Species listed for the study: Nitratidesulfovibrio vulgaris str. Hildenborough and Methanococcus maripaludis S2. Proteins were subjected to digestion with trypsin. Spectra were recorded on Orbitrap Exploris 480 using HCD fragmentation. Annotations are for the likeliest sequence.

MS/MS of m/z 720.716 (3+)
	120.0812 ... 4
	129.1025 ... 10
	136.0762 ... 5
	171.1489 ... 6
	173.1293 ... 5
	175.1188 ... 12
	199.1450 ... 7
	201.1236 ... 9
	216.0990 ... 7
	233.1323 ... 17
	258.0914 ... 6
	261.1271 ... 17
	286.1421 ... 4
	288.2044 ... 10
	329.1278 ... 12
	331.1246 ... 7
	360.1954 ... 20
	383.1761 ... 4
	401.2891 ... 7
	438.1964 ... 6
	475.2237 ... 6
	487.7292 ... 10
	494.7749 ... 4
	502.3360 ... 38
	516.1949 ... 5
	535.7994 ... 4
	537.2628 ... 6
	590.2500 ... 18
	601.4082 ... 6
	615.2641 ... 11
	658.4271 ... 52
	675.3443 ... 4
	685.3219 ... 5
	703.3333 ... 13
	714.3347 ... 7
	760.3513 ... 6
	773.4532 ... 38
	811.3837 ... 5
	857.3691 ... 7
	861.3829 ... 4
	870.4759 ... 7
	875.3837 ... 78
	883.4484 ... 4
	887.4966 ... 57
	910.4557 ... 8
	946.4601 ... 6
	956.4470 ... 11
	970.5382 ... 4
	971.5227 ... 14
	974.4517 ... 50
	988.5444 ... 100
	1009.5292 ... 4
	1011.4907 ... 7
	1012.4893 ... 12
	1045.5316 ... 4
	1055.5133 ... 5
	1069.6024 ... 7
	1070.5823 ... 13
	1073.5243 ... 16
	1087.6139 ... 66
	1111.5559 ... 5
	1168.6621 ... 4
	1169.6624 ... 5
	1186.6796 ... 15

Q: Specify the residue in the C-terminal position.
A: Arginine, i.e. R.

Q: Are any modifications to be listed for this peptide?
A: Yes. Modification list: oxidation on M1.

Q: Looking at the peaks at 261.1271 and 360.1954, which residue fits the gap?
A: It works out to 99.0683, which fits valine (V) (residue mass 99.0684).

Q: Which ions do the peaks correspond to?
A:
mz,ion
988.5444,y_9
875.3837,b_8
1087.6139,y_10
887.4966,y_8
658.4271,y_6
974.4517,b_9
502.3360,y_4
773.4532,y_7
360.1954,b_3
590.2500,b_5
233.1323,a_2
261.1271,b_2
1073.5243,b_10
1186.6796,y_11
971.5227,y_9-17
1070.5823,y_10-17
703.3333,b_6
175.1188,y_1
956.4470,b_9-18
288.2044,y_2
201.1236,int VT
910.4557,b_9-64
199.1450,int VV
331.1246,int TND
870.4759,y_8-17
857.3691,b_8-18
216.0990,int TN
401.2891,y_3
1069.6024,y_10-18
171.1489,int VV-28
760.3513,b_7
946.4601,a_9
601.4082,y_5
475.2237,b_4
173.1293,int VT-28
811.3837,b_8-64
1169.6624,y_11-17
685.3219,b_6-18
1055.5133,b_10-18
970.5382,y_9-18
1009.5292,b_10-64
1168.6621,y_11-18
494.7749,y_9^2+
1045.5316,a_10
675.3443,a_6
286.1421,int DLG
535.7994,y_10-17^2+

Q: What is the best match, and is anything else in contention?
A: {"M[+15.9949]LVDDLGDVVVTNDGVTILR": "99%"}

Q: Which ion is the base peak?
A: The ion observed at m/z 988.5444 is y_9. It represents the last 9 residues (TNDGVTILR), charge 1+.

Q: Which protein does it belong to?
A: Thermosome subunit (H0S71_04300, A0A7J9S155, Methanococcus maripaludis), residues 47 to 66 (other genes whose proteins hold it: 3).

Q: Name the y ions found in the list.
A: y1, y2, y3, y4, y5, y6, y7, y8, y9, y10 and y11.